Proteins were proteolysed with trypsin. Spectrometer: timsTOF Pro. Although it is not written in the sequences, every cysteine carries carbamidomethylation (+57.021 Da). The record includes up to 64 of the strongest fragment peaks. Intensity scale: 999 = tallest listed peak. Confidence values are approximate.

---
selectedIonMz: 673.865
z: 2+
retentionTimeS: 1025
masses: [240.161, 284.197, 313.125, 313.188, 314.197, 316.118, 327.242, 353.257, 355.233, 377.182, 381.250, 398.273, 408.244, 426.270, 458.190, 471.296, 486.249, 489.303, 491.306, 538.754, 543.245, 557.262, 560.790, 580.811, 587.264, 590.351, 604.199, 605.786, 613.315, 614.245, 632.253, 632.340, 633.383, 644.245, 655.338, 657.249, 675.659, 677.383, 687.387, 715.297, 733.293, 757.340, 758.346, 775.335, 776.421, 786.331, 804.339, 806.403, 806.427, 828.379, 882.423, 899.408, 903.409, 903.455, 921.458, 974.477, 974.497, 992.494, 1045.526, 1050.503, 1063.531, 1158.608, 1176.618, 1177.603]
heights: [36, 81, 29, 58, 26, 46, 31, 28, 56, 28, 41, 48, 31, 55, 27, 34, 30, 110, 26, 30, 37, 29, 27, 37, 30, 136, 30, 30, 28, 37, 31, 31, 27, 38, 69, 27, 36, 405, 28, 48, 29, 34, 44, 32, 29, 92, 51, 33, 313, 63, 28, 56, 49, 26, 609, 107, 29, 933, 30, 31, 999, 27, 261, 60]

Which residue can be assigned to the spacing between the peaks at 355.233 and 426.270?
Observed 71.037, residue mass 71.037, matched to alanine (A).

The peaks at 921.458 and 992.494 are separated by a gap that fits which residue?
Gap 71.036: alanine (A), residue mass 71.037.

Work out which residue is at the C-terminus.
K = lysine.

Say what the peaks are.
  284.197 b3+
  327.242 a4+
  355.233 b4+
  426.270 b5+
  471.296 y4-H2O+
  489.303 y4+
  590.351 y5+
  677.383 y6+
  806.427 y7+
  903.455 y8-H2O+
  921.458 y8+
  974.477 y9-H2O+
  992.494 y9+
  1045.526 y10-H2O+
  1063.531 y10+
  1158.608 y11-H2O+
  1176.618 y11+

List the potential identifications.
GILAADESTQTIK
Confidence in the match: 0.99
Runners-up: none close

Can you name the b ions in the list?
b3, b4 and b5.

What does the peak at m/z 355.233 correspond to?
The signal at m/z 355.233 is annotated b4+: the first 4 residues (GILA), charge 1+.

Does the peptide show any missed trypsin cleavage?
Zero missed sites.

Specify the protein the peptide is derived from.
Fructose-bisphosphate aldolase 2 (ALDO2, P49577), residues 35 to 47.